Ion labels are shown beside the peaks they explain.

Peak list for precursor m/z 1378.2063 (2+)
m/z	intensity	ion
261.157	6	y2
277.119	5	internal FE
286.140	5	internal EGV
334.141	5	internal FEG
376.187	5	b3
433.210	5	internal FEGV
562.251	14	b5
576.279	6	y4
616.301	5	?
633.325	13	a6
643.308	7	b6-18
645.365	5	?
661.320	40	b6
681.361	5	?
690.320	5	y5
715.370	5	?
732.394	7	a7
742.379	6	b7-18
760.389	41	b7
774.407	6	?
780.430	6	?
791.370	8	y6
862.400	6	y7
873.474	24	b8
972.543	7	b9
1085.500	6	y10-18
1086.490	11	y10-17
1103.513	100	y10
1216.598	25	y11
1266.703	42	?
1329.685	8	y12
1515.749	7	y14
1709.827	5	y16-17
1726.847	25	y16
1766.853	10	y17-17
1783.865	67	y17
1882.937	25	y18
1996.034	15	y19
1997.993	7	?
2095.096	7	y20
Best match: DLFEGVVIVGPNGEILPGSATNWENK 99%
Modified residues: none
Formula: C124H191N31O40
Calculated monoisotopic mass: 2754.3865 Da
Precursor mass error: +4.2 ppm
Intensity explained: 87%
Protein: Periplasmic oligopeptide-binding protein OppA (oppA, A0A6L9JM17)
Residues: 70-95
Organism: Photorhabdus laumondii
Observed mass: 2754.398 Da
Order taken from the database: D1-F3, E4-G5, P11-N12, G13-E14, P17-S19, W23-E24, N25-K26

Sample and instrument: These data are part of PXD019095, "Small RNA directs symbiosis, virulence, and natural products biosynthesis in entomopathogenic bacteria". The biological source of the sample is Photorhabdus laumondii. Proteins were subjected to digestion with trypsin. For these measurements the instrument was Q Exactive.